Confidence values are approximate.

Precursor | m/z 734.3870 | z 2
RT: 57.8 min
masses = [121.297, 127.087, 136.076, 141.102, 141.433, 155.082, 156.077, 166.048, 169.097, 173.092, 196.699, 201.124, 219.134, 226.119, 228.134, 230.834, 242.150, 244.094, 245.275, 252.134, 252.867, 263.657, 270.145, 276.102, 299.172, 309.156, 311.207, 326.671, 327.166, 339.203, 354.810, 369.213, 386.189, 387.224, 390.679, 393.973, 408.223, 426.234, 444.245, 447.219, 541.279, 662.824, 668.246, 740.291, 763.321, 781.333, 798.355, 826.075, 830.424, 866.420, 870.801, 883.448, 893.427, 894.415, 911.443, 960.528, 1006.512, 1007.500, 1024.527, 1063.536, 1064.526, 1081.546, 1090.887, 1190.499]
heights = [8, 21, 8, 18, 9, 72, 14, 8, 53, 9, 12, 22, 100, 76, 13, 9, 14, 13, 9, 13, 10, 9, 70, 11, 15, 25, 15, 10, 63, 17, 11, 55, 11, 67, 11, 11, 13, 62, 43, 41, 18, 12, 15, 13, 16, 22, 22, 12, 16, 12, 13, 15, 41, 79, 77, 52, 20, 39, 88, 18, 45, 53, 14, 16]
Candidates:
- QM(+15.99)QGHSLLLGPATV	fairly high
Modifications: oxidation on M2 | Calculated mass: 1466.7551 Da | Explained intensity: 79% | Bond coverage: 6 of 13 | Source protein: 2,3-bisphosphoglycerate-independent phosphoglycerate mutase (gpmI, A0A2K8UH11) | Position in protein: 498-511 | Organism: Candidatus Thiodictyon | Neutral mass: 1466.759 Da | Order taken from the database: Q1-M2, Q3-L7, P11-A12, T13-V14
Peak labels: 219.134 [y2], 1024.527 [b9], 894.415 [b8-NH3], 911.443 [b8], 226.119 [int(GPA)], 155.082 [int(GP)], 270.145 [int(PAT)], 387.224 [y4], 327.166 [int(GPAT)], 426.234 [y5-H2O], 369.213 [y4-H2O], 169.097 [int(PA)], 1081.546 [b10], 960.528 [b9-CH4SO], 1064.526 [b10-NH3], 444.245 [y5], 447.219 [b8-H2O++], 893.427 [b8-H2O], 1007.500 [b9-NH3], 798.355 [b7], 781.333 [b7-NH3], 201.124 [y2-H2O], 127.087 [int(GP-CO)], 1006.512 [b9-H2O], 541.279 [b10++], 1063.536 [b10-H2O], 141.102 [int(PA-CO)], 339.203 [int(LGPA)], 668.246 [b6-NH3], 883.448 [a8], 252.134 [int(PAT-H2O)], 390.679 [b7-H2O++], 276.102 [b2], 173.092 [int(AT)]

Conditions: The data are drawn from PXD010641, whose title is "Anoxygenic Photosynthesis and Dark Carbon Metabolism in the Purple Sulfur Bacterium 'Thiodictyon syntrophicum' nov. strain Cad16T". Origin (species): Candidatus Thiodictyon syntrophicum str. Cad16. The sample: strain: Cad16T; genome: GCA_002813775.1; material: cells from in situ dialysis bag culture; medium: autotrophic Pfennig's medium II; setting: Lake Cadagno chemocline, in situ. Proteins were proteolysed with trypsin. Which instrument and fragmentation? Q Exactive and HCD.